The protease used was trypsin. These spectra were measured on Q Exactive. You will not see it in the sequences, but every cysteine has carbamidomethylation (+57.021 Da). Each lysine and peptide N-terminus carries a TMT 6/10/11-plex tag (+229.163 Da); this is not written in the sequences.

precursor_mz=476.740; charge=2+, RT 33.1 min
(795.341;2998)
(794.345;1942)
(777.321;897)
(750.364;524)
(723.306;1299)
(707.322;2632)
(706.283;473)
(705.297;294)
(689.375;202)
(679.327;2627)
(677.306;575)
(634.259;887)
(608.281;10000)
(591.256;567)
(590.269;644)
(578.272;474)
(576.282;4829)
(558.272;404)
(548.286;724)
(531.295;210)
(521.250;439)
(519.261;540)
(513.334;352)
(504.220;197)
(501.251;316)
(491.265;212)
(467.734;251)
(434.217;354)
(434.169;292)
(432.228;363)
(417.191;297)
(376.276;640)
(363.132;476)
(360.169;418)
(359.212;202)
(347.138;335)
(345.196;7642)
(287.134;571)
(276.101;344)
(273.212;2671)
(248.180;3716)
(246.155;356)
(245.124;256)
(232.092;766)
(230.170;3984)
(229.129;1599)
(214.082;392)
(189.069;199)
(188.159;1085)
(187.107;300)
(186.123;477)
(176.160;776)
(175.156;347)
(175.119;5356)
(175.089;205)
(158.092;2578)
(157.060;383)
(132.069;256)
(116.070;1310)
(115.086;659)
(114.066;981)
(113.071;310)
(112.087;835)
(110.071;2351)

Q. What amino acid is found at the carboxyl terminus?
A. Residue: arginine (R).

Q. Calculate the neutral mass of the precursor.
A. With 1.00728 as the proton mass, (m/z − 1.00728) × 2 = 951.465 Da.

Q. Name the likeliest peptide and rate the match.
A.
- N(deam)SSGMAR | almost certain

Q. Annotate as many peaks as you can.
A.
112.087,Imm-R-NH3
158.092,y1-NH3
175.119,y1
189.069,int(GM)
214.082,int(SSG-H2O)
229.129,y2-NH3
230.170,cleaved tag
232.092,int(SSG)
246.155,y2
276.101,int(SGM)
345.196,b1
347.138,int(SGMA)
360.169,y3-NH3
363.132,int(SSGM)
417.191,y4-NH3
432.228,b2
434.217,y4
467.734,prec-H2O(2+)
491.265,a3
501.251,b3-H2O
504.220,y5-NH3
519.261,b3
521.250,y5
548.286,a4
558.272,b4-H2O
576.282,b4
590.269,y6-H2O
591.256,y6-NH3
608.281,y6
679.327,a5
707.322,b5